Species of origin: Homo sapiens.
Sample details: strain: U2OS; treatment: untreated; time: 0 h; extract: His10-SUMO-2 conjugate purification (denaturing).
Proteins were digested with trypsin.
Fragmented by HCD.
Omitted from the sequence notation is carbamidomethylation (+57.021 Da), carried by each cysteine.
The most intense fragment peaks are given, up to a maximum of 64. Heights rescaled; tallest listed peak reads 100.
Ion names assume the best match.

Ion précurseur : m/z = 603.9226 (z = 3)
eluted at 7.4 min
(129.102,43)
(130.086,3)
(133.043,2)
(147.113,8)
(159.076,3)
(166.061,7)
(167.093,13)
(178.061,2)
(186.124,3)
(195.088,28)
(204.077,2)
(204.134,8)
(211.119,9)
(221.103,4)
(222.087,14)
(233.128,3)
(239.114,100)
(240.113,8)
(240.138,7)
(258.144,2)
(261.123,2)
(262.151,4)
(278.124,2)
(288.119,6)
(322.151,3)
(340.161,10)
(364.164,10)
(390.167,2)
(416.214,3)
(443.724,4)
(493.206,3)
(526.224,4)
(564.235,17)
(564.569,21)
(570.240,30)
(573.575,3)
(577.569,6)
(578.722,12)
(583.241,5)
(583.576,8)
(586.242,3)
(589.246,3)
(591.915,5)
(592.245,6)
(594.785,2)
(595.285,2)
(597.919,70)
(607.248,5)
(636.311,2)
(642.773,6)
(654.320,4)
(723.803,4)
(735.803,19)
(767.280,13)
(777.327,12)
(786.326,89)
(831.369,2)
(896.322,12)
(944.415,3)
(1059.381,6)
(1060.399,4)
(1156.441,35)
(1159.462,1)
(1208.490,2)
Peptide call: not identified
Precursor neutral mass: 1808.746 Da